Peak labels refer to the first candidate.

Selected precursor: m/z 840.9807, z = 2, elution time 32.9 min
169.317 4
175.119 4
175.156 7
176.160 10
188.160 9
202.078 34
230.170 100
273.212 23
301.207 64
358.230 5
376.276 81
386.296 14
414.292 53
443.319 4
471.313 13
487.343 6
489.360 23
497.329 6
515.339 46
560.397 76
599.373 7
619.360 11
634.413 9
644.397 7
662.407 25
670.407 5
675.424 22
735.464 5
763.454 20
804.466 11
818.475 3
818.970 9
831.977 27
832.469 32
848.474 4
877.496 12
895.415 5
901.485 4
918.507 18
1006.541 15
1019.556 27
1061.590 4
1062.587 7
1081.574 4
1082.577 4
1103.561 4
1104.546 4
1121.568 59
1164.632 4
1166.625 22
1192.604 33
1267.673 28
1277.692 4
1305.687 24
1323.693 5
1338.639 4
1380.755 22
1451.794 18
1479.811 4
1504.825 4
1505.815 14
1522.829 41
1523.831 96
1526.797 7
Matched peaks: {"376.276": "y1", "489.360": "y2", "560.397": "y3", "675.424": "y4", "804.466": "y5", "918.507": "y6", "1019.556": "y7", "1166.625": "y8", "1267.673": "y9", "1380.755": "y10", "301.207": "b1", "414.292": "b2", "515.339": "b3", "662.407": "b4", "763.454": "b5", "877.496": "b6", "1006.541": "b7", "1121.568": "b8", "1192.604": "b9", "1305.687": "b10", "901.485": "y6-NH3", "497.329": "b3-H2O", "644.397": "b4-H2O", "1103.561": "b8-H2O", "1104.546": "b8-NH3", "273.212": "a1", "386.296": "a2", "487.343": "a3", "634.413": "a4", "735.464": "a5", "1277.692": "a10", "831.977": "precursor-H2O(2+)", "832.469": "precursor-NH3(2+)", "230.170": "cleaved tag"}
Call: [+229.1629]-ALTFTNEDAIK[+229.1629]
Probability: 99%
Modifications: a TMT 6/10/11-plex tag on the N-terminus and a TMT 6/10/11-plex tag on K11; Elemental formula: C70[13C]8H127N15[15N]2O23; Calculated monoisotopic mass: 1679.9500 Da; Cleavages seen: 10 of 10; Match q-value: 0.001; Measured neutral mass: 1679.947 Da

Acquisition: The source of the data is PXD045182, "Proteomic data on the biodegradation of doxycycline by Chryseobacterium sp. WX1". The sample analysed here came from Chryseobacterium sp. P567. The sample: strain: WX1; material: cells; time: 24 h; medium: doxycycline degradation medium. Digestion protease: trypsin. How were the spectra acquired? On Orbitrap Exploris 480, using HCD.